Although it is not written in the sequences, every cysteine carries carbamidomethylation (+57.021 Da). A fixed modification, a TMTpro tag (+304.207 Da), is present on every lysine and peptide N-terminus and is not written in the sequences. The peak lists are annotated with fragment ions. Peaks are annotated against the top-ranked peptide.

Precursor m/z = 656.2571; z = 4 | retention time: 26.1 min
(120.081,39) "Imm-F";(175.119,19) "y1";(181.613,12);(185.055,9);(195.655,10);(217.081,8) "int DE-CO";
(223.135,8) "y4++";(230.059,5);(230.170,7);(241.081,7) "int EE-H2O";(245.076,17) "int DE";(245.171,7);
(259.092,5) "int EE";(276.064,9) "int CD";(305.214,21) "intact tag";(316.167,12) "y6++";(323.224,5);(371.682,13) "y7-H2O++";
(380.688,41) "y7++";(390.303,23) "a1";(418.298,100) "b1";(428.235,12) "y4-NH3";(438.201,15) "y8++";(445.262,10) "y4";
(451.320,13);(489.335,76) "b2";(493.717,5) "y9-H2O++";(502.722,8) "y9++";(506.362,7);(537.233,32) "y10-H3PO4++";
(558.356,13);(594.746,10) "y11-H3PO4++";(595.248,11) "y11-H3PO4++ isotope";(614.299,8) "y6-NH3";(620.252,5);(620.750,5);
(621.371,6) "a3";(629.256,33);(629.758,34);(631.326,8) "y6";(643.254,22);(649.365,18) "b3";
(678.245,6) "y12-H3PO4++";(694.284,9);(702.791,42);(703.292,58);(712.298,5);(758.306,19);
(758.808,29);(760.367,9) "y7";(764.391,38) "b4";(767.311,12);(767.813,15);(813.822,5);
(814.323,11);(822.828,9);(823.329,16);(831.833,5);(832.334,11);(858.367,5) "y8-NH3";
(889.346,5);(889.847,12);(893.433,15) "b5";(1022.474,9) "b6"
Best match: IACDEEFS[+79.9663]DS[+79.9663]EDEGEGGRR
Confidence: 0.99
Competing matches: none in contention
Molecular formula: C92[13C]7H155N27[15N]2O48P2S | Intensity explained: 58% | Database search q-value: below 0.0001 | Precursor neutral mass: 2620.999 Da | Residues whose order the peaks leave open: F7-S10, G14-E15, G16-R18

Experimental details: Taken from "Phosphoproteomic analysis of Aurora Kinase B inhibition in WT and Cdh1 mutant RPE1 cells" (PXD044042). Taxonomy: Homo sapiens. Proteins were subjected to digestion with trypsin. Instrument and fragmentation method: Orbitrap Eclipse, HCD.